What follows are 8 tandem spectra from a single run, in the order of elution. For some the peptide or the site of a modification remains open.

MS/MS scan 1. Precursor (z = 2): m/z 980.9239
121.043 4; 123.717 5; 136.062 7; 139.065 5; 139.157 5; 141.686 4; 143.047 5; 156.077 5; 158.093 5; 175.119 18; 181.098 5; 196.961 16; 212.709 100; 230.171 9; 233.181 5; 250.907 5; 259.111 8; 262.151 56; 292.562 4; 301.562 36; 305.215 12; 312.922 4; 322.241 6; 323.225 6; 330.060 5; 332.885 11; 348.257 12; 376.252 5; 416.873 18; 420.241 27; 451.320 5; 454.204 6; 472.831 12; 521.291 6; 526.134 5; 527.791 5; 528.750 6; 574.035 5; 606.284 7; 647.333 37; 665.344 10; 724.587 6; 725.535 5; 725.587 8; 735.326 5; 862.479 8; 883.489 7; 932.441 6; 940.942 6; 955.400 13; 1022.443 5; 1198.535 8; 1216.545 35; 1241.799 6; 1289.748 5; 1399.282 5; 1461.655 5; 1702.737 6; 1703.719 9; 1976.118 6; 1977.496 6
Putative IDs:
#1 [TMTpro]-DTGS[Phospho]PPASEEATGDSR [98%]
Elemental formula: C69[13C]7H123N20[15N]2O36P | Bond coverage: 8 of 15 | Precursor neutral mass: 1959.833 Da | Order not shown by the fragments: G3-S4, A7-E9, A11-D14
What each peak is: 158.093 [y1-NH3] | 175.119 [y1] | 262.151 [y2] | 305.215 [intact tag] | 420.241 [b1] | 521.291 [b2] | 606.284 [y6] | 647.333 [b4-H3PO4] | 735.326 [y7] | 1022.443 [y10] | 1198.535 [y12-H2O] | 1216.545 [y12]

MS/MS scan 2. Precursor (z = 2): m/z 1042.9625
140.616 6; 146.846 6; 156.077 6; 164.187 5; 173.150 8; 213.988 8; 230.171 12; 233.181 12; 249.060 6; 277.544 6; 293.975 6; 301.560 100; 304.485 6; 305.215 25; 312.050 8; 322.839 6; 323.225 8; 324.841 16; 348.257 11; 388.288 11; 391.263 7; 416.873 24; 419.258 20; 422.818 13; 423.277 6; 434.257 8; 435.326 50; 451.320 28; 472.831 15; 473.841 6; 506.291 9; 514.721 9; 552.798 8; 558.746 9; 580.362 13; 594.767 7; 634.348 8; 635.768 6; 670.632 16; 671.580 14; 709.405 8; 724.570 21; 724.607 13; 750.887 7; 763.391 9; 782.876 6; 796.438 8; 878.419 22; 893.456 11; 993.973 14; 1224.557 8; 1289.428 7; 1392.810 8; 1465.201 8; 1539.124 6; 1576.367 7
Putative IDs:
#1 [TMTpro]-NSQEDS[Phospho]EDSEEK[TMTpro] [90%]
#2 [TMTpro]-NSQEDSEDS[Phospho]EEK[TMTpro] [10%]
The peaks do not settle the modification site.
Elemental formula: C68[13C]14H132N17[15N]4O39P | Bond coverage: 9 of 11 | Precursor neutral mass: 2083.910 Da | Order not shown by the fragments: S6-D8
What each peak is (top candidate): 305.215 [intact tag] | 391.263 [a1] | 419.258 [b1] | 451.320 [y1] | 506.291 [b2] | 580.362 [y2] | 634.348 [b3] | 709.405 [y3] | 763.391 [b4] | 796.438 [y4] | 878.419 [b5] | 893.456 [y5-H2O] | 993.973 [p-H3PO4²⁺] | 1224.557 [y8-H3PO4]

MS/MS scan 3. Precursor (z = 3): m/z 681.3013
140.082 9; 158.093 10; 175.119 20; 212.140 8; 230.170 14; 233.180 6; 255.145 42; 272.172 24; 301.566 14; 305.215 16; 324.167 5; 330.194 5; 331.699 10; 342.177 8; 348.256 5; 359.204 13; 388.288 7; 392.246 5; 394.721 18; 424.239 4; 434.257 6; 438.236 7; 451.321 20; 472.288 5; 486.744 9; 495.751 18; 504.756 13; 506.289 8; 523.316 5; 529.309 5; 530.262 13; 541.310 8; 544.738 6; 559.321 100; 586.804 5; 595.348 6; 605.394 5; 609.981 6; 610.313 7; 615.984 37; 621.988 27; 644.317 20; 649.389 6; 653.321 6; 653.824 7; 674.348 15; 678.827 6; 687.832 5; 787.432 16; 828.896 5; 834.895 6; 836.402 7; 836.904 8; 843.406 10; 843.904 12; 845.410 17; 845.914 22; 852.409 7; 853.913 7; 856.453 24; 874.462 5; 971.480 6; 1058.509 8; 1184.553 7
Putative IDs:
#1 [TMTpro]-SNRGS[Phospho]SDS[Phospho]LDSLSPR [98%]
Elemental formula: C69[13C]7H131N23[15N]2O36P2 | Bond coverage: 11 of 14 | Precursor neutral mass: 2040.882 Da | Order not shown by the fragments: G4-D7
What each peak is: 158.093 [y1-NH3] | 175.119 [y1] | 255.145 [y2-NH3] | 272.172 [y2] | 305.215 [intact tag] | 331.699 [b3²⁺] | 342.177 [y3-NH3] | 359.204 [y3] | 392.246 [b1] | 394.721 [b5-H3PO4²⁺] | 438.236 [b6-H3PO4²⁺] | 472.288 [y4] | 495.751 [b7-H3PO4²⁺] | 506.289 [b2] | 541.310 [y5-H2O] | 544.738 [b7²⁺] | 559.321 [y5] | 674.348 [y6] | 787.432 [y7] | 856.453 [y8-H3PO4] | 971.480 [y9-H3PO4] | 1058.509 [y10-H3PO4]

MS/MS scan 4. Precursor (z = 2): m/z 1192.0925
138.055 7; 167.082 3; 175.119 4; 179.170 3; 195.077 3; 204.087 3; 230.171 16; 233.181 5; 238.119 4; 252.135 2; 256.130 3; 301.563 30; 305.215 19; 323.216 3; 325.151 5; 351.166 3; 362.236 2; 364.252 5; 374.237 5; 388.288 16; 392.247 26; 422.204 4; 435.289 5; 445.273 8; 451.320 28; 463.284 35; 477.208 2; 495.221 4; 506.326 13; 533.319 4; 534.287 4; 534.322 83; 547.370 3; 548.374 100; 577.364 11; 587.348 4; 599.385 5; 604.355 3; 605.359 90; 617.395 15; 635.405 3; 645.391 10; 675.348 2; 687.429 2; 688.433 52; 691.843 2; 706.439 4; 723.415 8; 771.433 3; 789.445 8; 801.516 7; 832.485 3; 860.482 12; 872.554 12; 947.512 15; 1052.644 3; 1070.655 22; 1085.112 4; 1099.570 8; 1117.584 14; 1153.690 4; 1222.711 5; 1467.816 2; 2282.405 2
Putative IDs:
#1 [TMTpro]-SAAAPSASST[Phospho]PTAIAS[Phospho]PK[TMTpro] [75%]
#2 [TMTpro]-SAAAPSASS[Phospho]TPTAIAS[Phospho]PK[TMTpro] [20%]
The peaks do not settle the modification site.
Precursor neutral mass: 2382.170 Da
What each peak is (top candidate): 238.119 [APS-H2O internal] | 256.130 [APS internal] | 305.215 [intact tag] | 364.252 [a1] | 392.247 [b1] | 435.289 [a2] | 445.273 [b2-H2O] | 451.320 [y1] | 463.284 [b2] | 506.326 [a3] | 534.322 [b3] | 548.374 [y2] | 577.364 [a4] | 587.348 [b4-H2O] | 605.359 [b4] | 617.395 [y3-H3PO4] | 688.433 [y4-H3PO4] | 771.433 [b6-H2O] | 789.445 [b6] | 801.516 [y5-H3PO4] | 832.485 [a7] | 860.482 [b7] | 872.554 [y6-H3PO4] | 947.512 [b8] | 1070.655 [y8-H3PO4] | 1117.584 [b10-H3PO4]

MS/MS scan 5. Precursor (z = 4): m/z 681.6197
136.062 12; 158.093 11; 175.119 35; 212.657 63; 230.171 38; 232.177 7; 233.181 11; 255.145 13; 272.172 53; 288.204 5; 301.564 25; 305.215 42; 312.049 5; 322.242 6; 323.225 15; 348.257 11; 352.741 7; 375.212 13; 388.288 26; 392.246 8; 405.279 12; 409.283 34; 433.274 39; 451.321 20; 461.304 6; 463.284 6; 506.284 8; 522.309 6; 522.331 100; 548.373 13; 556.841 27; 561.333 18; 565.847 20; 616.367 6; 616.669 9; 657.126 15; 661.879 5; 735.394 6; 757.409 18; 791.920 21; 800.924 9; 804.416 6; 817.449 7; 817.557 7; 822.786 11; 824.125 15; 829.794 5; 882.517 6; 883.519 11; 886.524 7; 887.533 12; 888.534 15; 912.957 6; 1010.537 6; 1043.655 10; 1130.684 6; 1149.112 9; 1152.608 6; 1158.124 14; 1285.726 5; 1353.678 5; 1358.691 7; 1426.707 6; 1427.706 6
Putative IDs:
#1 [TMTpro]-QQSSS[Phospho]SK[TMTpro]GDSPELK[TMTpro]PR [35%]
#2 [TMTpro]-QQSSSSK[TMTpro]GDS[Phospho]PELK[TMTpro]PR [35%]
#3 [TMTpro]-QQSSSS[Phospho]K[TMTpro]GDSPELK[TMTpro]PR [15%]
#4 [TMTpro]-QQS[Phospho]SSSK[TMTpro]GDSPELK[TMTpro]PR [10%]
The peaks do not settle the modification site.
Precursor neutral mass: 2722.450 Da
What each peak is (top candidate): 158.093 [y1-NH3] | 175.119 [y1] | 255.145 [y2-NH3] | 272.172 [y2] | 305.215 [intact tag] | 352.741 [y3²⁺] | 405.279 [a1] | 409.283 [y4²⁺] | 433.274 [b1] | 522.331 [y6²⁺] | 556.841 [y7-H2O²⁺] | 561.333 [b2] | 565.847 [y7²⁺] | 657.126 [p-H3PO4⁴⁺] | 735.394 [b4] | 791.920 [b10-H3PO4²⁺] | 804.416 [b5-H3PO4] | 817.557 [y4] | 1043.655 [y6] | 1130.684 [y7]

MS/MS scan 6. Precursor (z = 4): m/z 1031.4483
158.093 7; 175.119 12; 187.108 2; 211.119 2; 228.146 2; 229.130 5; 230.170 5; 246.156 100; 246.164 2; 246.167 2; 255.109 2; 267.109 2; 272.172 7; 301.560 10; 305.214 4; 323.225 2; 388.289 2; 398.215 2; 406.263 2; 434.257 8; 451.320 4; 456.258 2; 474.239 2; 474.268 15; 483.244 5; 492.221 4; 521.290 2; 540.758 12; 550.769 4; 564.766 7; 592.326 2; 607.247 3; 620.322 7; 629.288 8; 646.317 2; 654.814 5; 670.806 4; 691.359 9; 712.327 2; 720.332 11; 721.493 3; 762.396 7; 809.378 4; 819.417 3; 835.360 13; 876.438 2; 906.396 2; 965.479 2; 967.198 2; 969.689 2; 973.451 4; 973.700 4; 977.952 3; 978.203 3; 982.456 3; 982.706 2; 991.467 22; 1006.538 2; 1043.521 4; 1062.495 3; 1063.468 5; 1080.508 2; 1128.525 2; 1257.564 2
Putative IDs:
#1 [TMTpro]-EGEAAGGDHET[Phospho]ES[Phospho]TSDK[TMTpro]ETDIDDRYGDLDAR [30%]
#2 [TMTpro]-EGEAAGGDHET[Phospho]ESTS[Phospho]DK[TMTpro]ETDIDDRYGDLDAR [25%]
#3 [TMTpro]-EGEAAGGDHET[Phospho]EST[Phospho]SDK[TMTpro]ETDIDDRYGDLDAR [20%]
#4 [TMTpro]-EGEAAGGDHETES[Phospho]TS[Phospho]DK[TMTpro]ETDIDDRYGDLDAR [10%]
The peaks do not settle the modification site.
Precursor neutral mass: 4121.764 Da
What each peak is (top candidate): 158.093 [y1-NH3] | 175.119 [y1] | 228.146 [y2-H2O] | 229.130 [y2-NH3] | 246.156 [y2] | 267.109 [HE internal] | 305.214 [intact tag] | 406.263 [a1] | 434.257 [b1] | 456.258 [y4-H2O] | 474.239 [y8-H2O²⁺] | 474.268 [y4] | 483.244 [y8²⁺] | 492.221 [DRYG internal] | 540.758 [y9²⁺] | 564.766 [b9²⁺] | 592.326 [a3] | 620.322 [b3] | 629.288 [b10²⁺] | 646.317 [y6] | 654.814 [y11²⁺] | 670.806 [b11-H3PO4²⁺] | 691.359 [b4] | 712.327 [y12²⁺] | 762.396 [b5] | 809.378 [y7] | 819.417 [b6] | 876.438 [b7] | 965.479 [y8] | 973.451 [b8-H2O] | 991.467 [b8] | 1043.521 [y15²⁺] | 1062.495 [y9-H2O] | 1080.508 [y9] | 1128.525 [b9] | 1257.564 [b10]

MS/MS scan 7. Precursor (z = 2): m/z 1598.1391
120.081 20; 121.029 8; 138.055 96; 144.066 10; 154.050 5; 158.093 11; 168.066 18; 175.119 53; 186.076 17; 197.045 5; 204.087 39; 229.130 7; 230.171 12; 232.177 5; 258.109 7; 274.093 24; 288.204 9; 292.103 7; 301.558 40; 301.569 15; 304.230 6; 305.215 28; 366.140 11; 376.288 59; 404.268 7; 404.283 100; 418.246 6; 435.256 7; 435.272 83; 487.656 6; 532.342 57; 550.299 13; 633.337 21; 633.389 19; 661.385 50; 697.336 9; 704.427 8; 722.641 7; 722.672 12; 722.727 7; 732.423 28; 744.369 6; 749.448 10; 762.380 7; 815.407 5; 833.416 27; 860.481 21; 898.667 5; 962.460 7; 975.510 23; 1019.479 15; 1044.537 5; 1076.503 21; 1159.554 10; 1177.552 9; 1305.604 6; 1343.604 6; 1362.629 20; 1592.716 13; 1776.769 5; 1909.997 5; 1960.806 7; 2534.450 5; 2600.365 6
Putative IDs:
#1 [TMTpro]-VQEAQDSDS[Phospho]DT[Phospho]EGGATGGEAEM[Oxidation]DFLR [25%]
#2 [TMTpro]-VQEAQDSDS[Phospho]DTEGGAT[Phospho]GGEAEM[Oxidation]DFLR [20%]
#3 [TMTpro]-VQEAQDSDSDT[Phospho]EGGAT[Phospho]GGEAEM[Oxidation]DFLR [15%]
#4 [TMTpro]-VQEAQDS[Phospho]DS[Phospho]DTEGGATGGEAEM[Oxidation]DFLR [10%]
The peaks do not settle the modification site.
Precursor neutral mass: 3194.264 Da
What each peak is (top candidate): 120.081 [F immonium] | 158.093 [y1-NH3] | 175.119 [y1] | 258.109 [QE internal] | 288.204 [y2] | 305.215 [intact tag] | 376.288 [a1] | 404.283 [b1] | 418.246 [y3-NH3] | 435.272 [y3] | 532.342 [b2] | 550.299 [y4] | 633.337 [y5-CH4SO] | 633.389 [a3] | 661.385 [b3] | 697.336 [y5] | 704.427 [a4] | 732.423 [b4] | 762.380 [y6-CH4SO] | 833.416 [y7-CH4SO] | 860.481 [b5] | 962.460 [y8-CH4SO] | 975.510 [b6] | 1019.479 [y9-CH4SO] | 1044.537 [b7-H2O] | 1076.503 [y10-CH4SO] | 1159.554 [b8-H2O] | 1177.552 [y11-CH4SO] | 1305.604 [y13-CH4SO] | 1362.629 [y14-CH4SO]

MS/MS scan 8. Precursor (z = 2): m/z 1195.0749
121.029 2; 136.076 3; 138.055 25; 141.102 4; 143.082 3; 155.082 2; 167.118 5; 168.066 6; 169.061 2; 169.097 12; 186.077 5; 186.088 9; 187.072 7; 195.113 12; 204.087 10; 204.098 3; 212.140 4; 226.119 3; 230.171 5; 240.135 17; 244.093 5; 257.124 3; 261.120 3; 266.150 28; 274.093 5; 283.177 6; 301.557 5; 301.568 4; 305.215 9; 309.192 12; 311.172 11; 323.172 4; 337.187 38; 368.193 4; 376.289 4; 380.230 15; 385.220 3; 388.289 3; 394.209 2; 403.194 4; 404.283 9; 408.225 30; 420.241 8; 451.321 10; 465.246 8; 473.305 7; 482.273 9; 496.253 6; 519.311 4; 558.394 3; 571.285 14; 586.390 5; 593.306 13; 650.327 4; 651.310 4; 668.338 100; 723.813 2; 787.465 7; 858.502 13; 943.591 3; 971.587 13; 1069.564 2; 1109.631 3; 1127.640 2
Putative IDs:
#1 [TMTpro]-VS[Phospho]LSNALSS[Phospho]PTSLPPAAAGQG [50%]
#2 [TMTpro]-VS[Phospho]LSNALSSPTS[Phospho]LPPAAAGQG [30%]
#3 [TMTpro]-VS[Phospho]LSNALSSPT[Phospho]SLPPAAAGQG [10%]
#4 [TMTpro]-VS[Phospho]LSNALS[Phospho]SPTSLPPAAAGQG [5%]
The peaks do not settle the modification site.
Precursor neutral mass: 2388.135 Da
What each peak is (top candidate): 186.088 [y2-H2O] | 187.072 [y2-NH3] | 204.098 [y2] | 240.135 [PAA internal] | 244.093 [y3-NH3] | 257.124 [AGQ internal] | 261.120 [y3] | 266.150 [PPA internal] | 305.215 [intact tag] | 311.172 [PAAA internal] | 337.187 [PPAA internal] | 368.193 [PAAAG internal] | 376.289 [a1] | 403.194 [y5] | 404.283 [b1] | 408.225 [PPAAA internal] | 465.246 [PPAAAG internal] | 473.305 [b2-H3PO4] | 496.253 [PAAAGQ internal] | 571.285 [b2] | 586.390 [b3-H3PO4] | 651.310 [y8-NH3] | 668.338 [y8] | 787.465 [b5-H3PO4] | 858.502 [b6-H3PO4] | 971.587 [b7-H3PO4] | 1069.564 [b7]

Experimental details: Biological source: Mus musculus. Experimental condition: material: brain. Digestion: trypsin. The peptide ions were fragmented by HCD; the mass spectrometer was Q Exactive HF.